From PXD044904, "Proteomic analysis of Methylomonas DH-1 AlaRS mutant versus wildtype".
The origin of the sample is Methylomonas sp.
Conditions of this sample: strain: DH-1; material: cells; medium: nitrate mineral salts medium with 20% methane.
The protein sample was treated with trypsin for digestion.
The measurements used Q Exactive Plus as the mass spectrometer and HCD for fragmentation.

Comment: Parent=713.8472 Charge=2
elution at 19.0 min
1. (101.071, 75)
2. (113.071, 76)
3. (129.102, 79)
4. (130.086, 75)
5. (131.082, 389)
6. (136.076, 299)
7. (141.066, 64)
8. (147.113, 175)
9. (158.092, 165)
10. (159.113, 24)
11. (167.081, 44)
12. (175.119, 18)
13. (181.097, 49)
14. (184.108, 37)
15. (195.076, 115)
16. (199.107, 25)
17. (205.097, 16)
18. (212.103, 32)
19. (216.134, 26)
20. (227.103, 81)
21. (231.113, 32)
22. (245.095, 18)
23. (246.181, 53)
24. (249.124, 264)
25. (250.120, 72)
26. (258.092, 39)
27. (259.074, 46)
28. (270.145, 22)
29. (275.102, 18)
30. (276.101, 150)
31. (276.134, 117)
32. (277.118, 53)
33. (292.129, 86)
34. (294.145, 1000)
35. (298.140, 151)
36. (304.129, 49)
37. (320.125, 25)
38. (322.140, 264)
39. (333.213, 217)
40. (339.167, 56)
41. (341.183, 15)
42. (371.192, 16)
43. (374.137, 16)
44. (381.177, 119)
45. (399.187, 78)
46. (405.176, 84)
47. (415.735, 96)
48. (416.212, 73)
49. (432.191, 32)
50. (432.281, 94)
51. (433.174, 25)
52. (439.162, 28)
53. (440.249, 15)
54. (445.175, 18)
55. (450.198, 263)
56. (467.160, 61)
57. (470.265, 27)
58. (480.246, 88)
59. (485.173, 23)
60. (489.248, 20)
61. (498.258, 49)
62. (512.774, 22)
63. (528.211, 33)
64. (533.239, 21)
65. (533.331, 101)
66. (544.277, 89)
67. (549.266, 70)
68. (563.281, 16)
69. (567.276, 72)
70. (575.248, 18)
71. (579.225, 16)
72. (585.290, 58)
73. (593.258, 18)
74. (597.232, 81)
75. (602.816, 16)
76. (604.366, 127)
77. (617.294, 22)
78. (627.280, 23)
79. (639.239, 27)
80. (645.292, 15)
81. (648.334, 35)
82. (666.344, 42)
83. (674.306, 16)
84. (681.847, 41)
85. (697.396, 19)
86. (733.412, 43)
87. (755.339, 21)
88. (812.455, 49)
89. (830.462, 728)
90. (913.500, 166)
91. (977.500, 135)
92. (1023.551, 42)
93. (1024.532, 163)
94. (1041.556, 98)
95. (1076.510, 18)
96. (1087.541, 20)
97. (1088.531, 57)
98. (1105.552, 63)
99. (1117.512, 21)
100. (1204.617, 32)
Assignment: (cam)-TYQM(ox)PEATVSVK 0.50
Annotation: 101.071 immonium Q | 129.102 y1-H2O | 130.086 y1-NH3 | 131.082 a1 | 136.076 immonium Y | 147.113 y1 | 199.107 int. PE-CO | 227.103 int. PE | 245.095 int. M(ox)P | 246.181 y2 | 276.101 int. QM(ox) | 292.129 int. YQ | 294.145 a2 | 298.140 int. PEA | 304.129 b2-H2O | 322.140 b2 | 333.213 y3 | 374.137 int. M(ox)PE | 399.187 int. PEAT | 415.735 y8 2+ | 432.191 b3-H2O | 432.281 y4 | 433.174 b3-NH3 | 439.162 int. YQM(ox) | 445.175 int. M(ox)PEA | 450.198 b3 | 480.246 y9-H2O 2+ | 489.248 y9 2+ | 498.258 int. PEATV | 533.239 b4-CH4SO | 533.331 y5 | 544.277 y10-H2O 2+ | 579.225 b4-H2O | 585.290 int. PEATVS | 597.232 b4 | 604.366 y6 | 681.847 precursor-CH4SO 2+ | 733.412 y7 | 812.455 y8-H2O | 830.462 y8 | 913.500 y9-CH4SO | 977.500 y9 | 1041.556 y10-CH4SO | 1087.541 y10-H2O | 1088.531 y10-NH3 | 1105.552 y10 | 1117.512 b10-CH4SO | 1204.617 y11-CH4SO